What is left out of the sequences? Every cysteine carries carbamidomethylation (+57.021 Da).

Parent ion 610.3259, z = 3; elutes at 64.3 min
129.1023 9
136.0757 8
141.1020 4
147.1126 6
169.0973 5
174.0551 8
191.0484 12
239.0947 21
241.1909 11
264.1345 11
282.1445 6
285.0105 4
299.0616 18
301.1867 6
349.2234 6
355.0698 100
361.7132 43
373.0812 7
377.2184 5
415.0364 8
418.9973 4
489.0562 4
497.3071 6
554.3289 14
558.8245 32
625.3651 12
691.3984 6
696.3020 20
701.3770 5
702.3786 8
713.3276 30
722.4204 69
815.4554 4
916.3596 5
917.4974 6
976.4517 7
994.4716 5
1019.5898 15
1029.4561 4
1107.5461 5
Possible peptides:
1. (carb)-M(ox)EKPPAPPSLPAGPPGVK	99%
Modifications: carbamylation on the N-terminus and oxidation on M1; Matched intensity: 57%; Source protein: Splicing factor 3A subunit 2 (SF3A2, Q15428); Residues: 214-231; Species: Homo sapiens
Annotation:
y_1: 147.1126
y_5: 497.3071
y_6: 554.3289
y_7: 625.3651
y_8: 722.4204
y_8++: 361.7132
y_11: 1019.5898
y_12++: 558.8245
y_15++: 691.3984
b_1: 191.0484
b_6: 713.3276
b_9: 994.4716
b_10: 1107.5461
y_1-H2O: 129.1023
b_6-NH3: 696.3020
b_9-H2O: 976.4517
int. PA-CO: 141.1020
int. PA: 169.0973
int. PPS-H2O: 264.1345
int. PPS: 282.1445

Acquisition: Origin (species): Homo sapiens. The sample: strain: U2OS; treatment: hydroxyurea; time: 24 h; extract: His10-SUMO-2 conjugate purification (denaturing). Digest: trypsin. Fragmentation: HCD.